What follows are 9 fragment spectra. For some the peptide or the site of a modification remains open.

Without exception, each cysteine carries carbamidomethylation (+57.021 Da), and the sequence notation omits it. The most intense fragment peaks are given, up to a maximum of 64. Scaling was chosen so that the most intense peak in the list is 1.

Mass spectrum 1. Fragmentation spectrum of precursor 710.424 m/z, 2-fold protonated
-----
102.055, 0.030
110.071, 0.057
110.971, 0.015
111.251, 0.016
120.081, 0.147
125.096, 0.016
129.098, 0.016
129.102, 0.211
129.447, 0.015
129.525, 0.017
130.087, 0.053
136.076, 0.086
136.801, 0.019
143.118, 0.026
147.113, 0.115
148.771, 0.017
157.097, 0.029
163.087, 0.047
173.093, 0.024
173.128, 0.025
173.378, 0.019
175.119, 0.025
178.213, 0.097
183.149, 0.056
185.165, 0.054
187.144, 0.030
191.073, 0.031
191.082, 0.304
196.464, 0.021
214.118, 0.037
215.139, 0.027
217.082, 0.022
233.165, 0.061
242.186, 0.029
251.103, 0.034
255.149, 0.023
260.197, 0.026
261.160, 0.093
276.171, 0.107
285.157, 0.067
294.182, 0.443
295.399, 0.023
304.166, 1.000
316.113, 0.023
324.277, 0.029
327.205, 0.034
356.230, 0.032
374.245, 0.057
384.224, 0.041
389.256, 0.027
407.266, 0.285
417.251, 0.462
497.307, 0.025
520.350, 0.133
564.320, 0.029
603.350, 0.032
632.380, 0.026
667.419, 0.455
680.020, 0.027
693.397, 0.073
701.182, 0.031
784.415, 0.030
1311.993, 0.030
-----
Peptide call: (ac)-NGRAKIAFILFK [0.99]
Modified residues: acetylation on the N-terminus
Bond coverage: 5 of 11
Identified fragments:
Imm-F: 120.081
y1-H2O: 129.102
y1-NH3: 130.087
y1: 147.113
y2-H2O: 276.171
y2: 294.182
internal-FIL: 374.245
y3-H2O: 389.256
y3: 407.266
y4: 520.350
y5: 667.419

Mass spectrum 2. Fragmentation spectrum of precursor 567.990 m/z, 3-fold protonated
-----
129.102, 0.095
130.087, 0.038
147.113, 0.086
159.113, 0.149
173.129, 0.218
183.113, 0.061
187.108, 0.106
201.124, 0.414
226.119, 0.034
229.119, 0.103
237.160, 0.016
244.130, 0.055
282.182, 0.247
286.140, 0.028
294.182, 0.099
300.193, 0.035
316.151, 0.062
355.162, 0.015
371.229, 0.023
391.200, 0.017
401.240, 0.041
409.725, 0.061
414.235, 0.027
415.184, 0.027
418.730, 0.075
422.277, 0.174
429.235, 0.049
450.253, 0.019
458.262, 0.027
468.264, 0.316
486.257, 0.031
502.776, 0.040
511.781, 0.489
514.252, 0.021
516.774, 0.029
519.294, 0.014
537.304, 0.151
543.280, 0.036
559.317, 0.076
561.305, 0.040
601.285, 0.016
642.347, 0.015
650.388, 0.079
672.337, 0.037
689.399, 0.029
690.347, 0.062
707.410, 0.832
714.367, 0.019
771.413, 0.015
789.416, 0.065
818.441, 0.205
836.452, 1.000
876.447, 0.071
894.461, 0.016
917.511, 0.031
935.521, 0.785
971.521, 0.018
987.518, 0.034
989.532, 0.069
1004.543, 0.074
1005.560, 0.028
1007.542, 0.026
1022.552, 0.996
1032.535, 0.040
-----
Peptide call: no peptide assigned

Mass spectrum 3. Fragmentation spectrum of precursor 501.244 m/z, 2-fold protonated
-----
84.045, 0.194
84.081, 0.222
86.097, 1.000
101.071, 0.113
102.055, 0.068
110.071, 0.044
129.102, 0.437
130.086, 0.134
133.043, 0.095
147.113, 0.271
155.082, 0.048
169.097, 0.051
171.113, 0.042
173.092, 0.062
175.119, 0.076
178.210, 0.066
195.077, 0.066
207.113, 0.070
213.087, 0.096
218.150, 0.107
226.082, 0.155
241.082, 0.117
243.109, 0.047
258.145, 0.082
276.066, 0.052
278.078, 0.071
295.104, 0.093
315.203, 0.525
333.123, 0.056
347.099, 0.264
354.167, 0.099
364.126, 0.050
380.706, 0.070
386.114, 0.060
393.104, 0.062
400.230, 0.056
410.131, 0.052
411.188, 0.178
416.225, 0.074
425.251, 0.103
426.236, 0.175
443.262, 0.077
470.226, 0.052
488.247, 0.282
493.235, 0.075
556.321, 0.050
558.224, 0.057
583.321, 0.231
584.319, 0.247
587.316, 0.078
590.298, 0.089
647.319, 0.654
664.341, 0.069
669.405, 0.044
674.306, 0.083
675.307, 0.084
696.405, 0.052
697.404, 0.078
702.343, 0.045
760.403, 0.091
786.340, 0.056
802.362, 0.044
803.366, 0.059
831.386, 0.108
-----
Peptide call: (pyro)-EELGM(ox)QPAK with an M+1 precursor [0.99]
Modified residues: cyclisation to pyroglutamate on the N-terminus and oxidation on M5
Bond coverage: 7 of 8
Identified fragments:
a1: 84.045
Imm-K-NH3: 84.081
Imm-L/I: 86.097
Imm-Q: 101.071
Imm-E: 102.055
y1-H2O: 129.102
y1-NH3: 130.086
y1: 147.113
internal-PA: 169.097
internal-LG: 171.113
a2: 213.087
y2: 218.150
b2: 241.082
y3: 315.203
internal-GM(ox)Q: 333.123
b3: 354.167
y7++: 380.706
b4: 411.188
y4-H2O: 425.251
y4-NH3: 426.236
y4: 443.262
b5: 558.224
y6-CH4SO: 583.321
y6-CH4SO isotope: 584.319
y5: 590.298
y6: 647.319
y7-CH4SO: 696.405
y7-CH4SO isotope: 697.404
y7: 760.403

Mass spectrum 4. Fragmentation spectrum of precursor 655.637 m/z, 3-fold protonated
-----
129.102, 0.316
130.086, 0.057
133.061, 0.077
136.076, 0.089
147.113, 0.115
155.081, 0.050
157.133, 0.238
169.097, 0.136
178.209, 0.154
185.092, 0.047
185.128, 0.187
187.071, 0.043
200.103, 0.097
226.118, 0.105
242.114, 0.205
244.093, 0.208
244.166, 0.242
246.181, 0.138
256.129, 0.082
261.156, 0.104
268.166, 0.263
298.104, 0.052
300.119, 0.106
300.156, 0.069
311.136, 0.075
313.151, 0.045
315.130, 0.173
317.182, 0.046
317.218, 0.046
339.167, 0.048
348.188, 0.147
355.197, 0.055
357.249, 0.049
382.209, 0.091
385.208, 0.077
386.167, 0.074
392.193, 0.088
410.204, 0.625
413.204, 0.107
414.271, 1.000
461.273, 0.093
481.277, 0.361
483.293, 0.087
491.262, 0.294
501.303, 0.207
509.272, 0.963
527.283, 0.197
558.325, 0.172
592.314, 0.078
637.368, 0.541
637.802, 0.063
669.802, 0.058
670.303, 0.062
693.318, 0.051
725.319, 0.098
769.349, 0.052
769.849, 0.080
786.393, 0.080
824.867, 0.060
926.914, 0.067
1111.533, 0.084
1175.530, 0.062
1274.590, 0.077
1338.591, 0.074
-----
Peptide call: none found

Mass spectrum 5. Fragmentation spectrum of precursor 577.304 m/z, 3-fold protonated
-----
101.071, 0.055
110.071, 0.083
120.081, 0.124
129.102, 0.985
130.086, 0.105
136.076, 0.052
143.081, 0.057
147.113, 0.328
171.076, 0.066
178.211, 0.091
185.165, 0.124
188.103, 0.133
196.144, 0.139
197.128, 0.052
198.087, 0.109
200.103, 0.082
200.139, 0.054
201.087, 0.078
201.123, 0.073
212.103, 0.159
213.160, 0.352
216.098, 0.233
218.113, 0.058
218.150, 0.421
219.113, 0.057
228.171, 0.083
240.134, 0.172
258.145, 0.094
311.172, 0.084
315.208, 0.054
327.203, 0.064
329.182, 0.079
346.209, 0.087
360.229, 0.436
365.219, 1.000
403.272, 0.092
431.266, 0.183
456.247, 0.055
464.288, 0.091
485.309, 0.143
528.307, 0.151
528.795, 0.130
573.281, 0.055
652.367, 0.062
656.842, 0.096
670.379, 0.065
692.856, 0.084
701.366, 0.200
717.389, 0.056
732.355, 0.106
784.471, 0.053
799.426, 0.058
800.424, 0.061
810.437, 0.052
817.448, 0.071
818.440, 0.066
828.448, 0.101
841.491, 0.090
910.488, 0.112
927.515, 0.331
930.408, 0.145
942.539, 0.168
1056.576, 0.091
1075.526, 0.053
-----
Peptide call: unidentified

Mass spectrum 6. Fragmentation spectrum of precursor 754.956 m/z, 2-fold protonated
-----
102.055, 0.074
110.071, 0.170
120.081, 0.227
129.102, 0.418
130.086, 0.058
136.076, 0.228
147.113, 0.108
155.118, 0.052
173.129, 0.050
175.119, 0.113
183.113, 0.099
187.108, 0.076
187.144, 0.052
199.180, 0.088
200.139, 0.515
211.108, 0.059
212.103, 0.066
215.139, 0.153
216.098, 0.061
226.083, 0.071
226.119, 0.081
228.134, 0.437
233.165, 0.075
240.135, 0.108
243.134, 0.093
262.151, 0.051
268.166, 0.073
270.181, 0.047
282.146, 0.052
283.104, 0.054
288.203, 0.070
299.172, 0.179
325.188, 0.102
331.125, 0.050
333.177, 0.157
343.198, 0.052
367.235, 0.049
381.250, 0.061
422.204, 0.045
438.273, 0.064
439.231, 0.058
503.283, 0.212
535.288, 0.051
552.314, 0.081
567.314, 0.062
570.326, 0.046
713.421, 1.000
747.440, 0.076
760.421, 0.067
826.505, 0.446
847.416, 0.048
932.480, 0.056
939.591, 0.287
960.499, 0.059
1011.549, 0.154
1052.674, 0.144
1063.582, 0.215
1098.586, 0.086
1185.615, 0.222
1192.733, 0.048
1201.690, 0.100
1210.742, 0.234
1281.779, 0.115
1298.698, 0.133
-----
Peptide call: unknown

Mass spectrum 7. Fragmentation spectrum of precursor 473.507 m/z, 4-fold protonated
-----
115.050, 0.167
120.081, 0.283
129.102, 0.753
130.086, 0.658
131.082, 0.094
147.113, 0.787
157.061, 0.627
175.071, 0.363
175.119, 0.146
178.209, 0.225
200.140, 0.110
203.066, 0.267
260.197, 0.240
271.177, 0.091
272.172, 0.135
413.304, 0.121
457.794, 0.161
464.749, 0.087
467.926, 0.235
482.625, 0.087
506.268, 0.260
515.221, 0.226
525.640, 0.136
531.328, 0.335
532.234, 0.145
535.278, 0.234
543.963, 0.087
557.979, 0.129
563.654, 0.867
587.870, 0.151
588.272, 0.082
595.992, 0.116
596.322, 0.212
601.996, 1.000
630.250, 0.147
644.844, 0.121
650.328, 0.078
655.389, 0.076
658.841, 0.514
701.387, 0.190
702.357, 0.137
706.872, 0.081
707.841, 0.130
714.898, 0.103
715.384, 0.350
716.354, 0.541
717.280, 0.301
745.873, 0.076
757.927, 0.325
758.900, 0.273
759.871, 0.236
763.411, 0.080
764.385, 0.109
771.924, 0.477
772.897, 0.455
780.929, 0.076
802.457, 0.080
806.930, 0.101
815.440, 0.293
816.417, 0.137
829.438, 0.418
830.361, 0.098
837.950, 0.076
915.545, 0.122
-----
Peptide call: no reliable match

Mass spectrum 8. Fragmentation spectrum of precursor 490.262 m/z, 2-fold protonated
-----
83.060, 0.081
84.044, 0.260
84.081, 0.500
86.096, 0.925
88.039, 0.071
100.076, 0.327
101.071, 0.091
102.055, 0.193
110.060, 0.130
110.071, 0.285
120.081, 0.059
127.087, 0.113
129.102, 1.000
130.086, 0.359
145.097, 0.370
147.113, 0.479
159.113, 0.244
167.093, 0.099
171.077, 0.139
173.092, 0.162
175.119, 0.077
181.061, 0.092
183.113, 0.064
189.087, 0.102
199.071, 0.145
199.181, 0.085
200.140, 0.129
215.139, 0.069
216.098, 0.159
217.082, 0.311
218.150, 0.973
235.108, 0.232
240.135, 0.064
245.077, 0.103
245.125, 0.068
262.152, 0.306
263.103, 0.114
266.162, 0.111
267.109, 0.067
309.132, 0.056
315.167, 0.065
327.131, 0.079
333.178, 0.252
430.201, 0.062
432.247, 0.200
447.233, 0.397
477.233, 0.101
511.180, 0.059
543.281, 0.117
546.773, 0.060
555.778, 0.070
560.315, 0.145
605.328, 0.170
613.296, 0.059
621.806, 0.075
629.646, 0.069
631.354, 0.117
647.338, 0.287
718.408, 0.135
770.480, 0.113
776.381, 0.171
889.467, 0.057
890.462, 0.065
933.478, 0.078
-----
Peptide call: no peptide assigned

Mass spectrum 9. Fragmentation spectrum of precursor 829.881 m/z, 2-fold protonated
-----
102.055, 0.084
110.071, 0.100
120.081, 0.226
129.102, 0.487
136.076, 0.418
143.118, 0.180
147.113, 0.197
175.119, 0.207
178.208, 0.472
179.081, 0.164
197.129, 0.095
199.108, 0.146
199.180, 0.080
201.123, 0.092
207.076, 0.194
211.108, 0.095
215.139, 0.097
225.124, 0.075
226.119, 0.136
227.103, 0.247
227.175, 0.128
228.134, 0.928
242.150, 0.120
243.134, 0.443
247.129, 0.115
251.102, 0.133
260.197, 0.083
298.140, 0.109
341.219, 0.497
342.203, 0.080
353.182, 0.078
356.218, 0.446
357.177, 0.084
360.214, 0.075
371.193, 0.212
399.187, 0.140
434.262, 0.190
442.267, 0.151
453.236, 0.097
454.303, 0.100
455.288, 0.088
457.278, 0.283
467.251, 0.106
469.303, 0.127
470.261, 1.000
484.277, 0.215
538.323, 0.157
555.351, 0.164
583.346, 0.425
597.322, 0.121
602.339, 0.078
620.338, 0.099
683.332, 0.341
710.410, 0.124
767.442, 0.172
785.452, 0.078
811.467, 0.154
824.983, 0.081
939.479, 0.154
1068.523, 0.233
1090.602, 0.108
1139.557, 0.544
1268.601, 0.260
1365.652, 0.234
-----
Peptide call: (ac)-YSPEAENDLYSSLK with an M+1 precursor [0.99]
Modified residues: acetylation on the N-terminus
Bond coverage: 10 of 13
Identified fragments:
Imm-E: 102.055
y1-H2O: 129.102
Imm-Y: 136.076
y1: 147.113
y2: 260.197
internal-PEA: 298.140
y4: 434.262
y5: 597.322
y12++: 683.332
y6: 710.410
y8: 939.479
y9: 1068.523
y10: 1139.557
y11: 1268.601
y12: 1365.652

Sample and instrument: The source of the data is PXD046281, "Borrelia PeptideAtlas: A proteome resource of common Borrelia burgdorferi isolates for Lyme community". This one is from Borreliella burgdorferi. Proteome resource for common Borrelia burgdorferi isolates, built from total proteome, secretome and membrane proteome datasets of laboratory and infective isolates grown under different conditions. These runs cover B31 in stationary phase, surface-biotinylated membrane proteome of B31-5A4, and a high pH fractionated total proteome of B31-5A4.